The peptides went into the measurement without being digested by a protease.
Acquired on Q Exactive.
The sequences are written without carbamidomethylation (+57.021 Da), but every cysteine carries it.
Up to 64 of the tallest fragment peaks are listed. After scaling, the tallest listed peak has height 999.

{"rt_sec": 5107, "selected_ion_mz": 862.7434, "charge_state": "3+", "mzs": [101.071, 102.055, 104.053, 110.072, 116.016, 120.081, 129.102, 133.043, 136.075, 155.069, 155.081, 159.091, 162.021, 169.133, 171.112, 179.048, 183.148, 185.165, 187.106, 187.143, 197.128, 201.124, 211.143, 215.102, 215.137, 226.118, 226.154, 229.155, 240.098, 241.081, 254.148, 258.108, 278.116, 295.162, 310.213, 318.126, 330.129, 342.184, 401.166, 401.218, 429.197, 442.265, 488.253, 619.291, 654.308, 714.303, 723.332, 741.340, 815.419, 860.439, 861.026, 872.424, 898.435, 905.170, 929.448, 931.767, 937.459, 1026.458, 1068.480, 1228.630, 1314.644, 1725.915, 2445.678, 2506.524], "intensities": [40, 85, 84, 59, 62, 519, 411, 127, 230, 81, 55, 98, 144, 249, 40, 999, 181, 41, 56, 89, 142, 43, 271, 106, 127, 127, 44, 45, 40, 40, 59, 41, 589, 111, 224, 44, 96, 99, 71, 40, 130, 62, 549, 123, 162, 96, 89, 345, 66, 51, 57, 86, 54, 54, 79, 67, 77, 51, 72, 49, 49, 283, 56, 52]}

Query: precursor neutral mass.
2585.208 Da; that is (m/z − 1.00728) times 3.

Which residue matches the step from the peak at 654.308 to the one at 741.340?
Gap: 87.032 | Match: serine (S) | Residue mass: 87.032

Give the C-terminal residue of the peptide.
Cysteine (C)

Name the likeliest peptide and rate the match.
VDVDPQSPVMQEEIFGPVMPIVC, probable

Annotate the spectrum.
101.071 = Q immonium; 102.055 = E immonium; 104.053 = M immonium; 120.081 = F immonium; 133.043 = C(cam) immonium; 155.081 = int. GP; 169.133 = int. PV-CO; 179.048 = y1; 183.148 = int. PI-CO; 187.106 = a2; 197.128 = int. PV; 211.143 = int. PI; 215.102 = b2; 226.118 = int. PQ; 240.098 = int. QE-H2O; 254.148 = int. GPV; 258.108 = int. QE; 278.116 = y2; 310.213 = int. PIV; 330.129 = int. DVD; 342.184 = int. MPI; 401.218 = int. FGPV; 429.197 = b4; 488.253 = y4; 619.291 = y5; 654.308 = b6; 723.332 = b7-H2O; 741.340 = b7; 815.419 = y7; 937.459 = b9

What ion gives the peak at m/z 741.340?
mz=741.340; ion=b7; description=the first 7 residues (VDVDPQS), charge 1+

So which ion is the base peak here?
The peak at m/z 179.048 comes from y1, that is, the last residue (C), charge 1+.

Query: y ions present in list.
y1, y2, y4, y5 and y7.